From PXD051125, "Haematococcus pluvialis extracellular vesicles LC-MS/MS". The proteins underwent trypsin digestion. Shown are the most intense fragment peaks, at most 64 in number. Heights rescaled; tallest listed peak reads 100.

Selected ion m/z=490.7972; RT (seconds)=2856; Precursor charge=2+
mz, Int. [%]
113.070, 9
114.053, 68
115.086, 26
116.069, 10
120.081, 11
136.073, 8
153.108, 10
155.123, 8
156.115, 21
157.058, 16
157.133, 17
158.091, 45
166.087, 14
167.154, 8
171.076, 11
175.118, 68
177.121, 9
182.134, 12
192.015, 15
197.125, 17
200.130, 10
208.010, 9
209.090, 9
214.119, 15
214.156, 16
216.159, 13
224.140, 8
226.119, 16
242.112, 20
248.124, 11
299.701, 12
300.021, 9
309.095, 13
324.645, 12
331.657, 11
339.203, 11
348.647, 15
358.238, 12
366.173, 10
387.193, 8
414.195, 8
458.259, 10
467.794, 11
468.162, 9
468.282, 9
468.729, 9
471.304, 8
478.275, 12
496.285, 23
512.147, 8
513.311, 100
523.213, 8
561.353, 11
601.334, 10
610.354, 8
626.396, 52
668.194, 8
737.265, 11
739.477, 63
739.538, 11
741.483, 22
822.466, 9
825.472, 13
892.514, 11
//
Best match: [+42.0106]-AQLLPQLR (prob. 99%)
Modified residues: acetylation on the N-terminus
Calculated mass: 979.5815 Da
Precursor mass error: -1.6 ppm
Intensity explained: 45%
Cleavages seen: 5 of 7
Protein: Uncharacterized protein (HaLaN_12659, A0A699ZKH0)
Neutral mass: 979.580 Da
Order not shown by the fragments: P5-L7
Assigned peaks:
ion	m/z
y1+	175.12
y4+	513.31
y5+	626.40
y6+	739.48
b1+	114.05
b2+	242.11
b4+	468.28
y1-NH3+	158.09
y4-NH3+	496.29
a2+	214.12
internal PQ	226.12
internal LPQ	339.20